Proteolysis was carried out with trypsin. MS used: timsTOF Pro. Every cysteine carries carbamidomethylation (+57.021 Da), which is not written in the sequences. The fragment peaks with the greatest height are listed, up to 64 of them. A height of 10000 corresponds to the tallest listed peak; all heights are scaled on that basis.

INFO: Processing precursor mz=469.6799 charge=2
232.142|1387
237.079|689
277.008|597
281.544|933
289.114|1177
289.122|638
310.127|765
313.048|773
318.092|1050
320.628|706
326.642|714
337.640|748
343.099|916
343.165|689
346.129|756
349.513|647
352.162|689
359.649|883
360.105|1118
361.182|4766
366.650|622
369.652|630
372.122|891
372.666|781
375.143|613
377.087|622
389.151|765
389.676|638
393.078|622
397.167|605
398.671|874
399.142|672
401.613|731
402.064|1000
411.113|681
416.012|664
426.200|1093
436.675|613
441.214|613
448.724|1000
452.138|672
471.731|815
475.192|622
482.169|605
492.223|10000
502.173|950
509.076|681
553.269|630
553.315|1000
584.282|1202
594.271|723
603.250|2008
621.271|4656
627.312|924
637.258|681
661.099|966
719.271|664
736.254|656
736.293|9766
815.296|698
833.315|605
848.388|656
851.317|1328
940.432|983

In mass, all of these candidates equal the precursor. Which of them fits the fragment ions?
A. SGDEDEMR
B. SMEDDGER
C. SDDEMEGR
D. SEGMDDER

C: SDDEMEGR.

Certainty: 99%
Assigned peaks:
| m/z | ion |
|---|---|
| 232.142 | y2 |
| 318.092 | b3 |
| 359.649 | y6-H2O 2+ |
| 360.105 | internal DDE |
| 361.182 | y3 |
| 475.192 | y4-NH3 |
| 492.223 | y4 |
| 603.250 | y5-H2O |
| 621.271 | y5 |
| 719.271 | y6-NH3 |
| 736.293 | y6 |
| 833.315 | y7-H2O |
| 851.317 | y7 |